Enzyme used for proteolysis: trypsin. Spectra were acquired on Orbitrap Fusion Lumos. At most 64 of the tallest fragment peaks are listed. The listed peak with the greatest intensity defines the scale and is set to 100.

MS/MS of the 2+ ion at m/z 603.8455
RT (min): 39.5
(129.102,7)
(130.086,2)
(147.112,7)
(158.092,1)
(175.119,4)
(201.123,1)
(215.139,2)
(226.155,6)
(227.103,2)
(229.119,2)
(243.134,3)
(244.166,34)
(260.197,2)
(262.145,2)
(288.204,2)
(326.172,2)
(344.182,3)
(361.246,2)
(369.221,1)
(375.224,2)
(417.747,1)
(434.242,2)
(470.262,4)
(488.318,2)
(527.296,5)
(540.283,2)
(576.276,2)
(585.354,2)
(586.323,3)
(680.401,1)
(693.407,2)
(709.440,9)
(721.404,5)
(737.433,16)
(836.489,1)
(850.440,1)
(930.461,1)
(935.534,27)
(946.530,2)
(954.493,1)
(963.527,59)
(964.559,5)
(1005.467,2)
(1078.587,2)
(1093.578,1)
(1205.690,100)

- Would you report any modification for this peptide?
  No.

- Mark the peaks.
  129.102 is y1-H2O, 130.086 is y1-NH3, 147.112 is y1, 215.139 is a2, 226.155 is y2-H2O, 227.103 is internal PE, 243.134 is b2, 244.166 is y2, 369.221 is b6 2+, 417.747 is b7 2+, 470.262 is y4, 527.296 is b4, 680.401 is y6, 709.440 is a6, 737.433 is b6, 935.534 is a8, 963.527 is b8, 964.559 is y8

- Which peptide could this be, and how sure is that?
  1. LEQRPIPEPK - 0.99

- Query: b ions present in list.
  b2, b4, b6, b7 and b8.

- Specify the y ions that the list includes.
  y1, y2, y4, y6 and y8.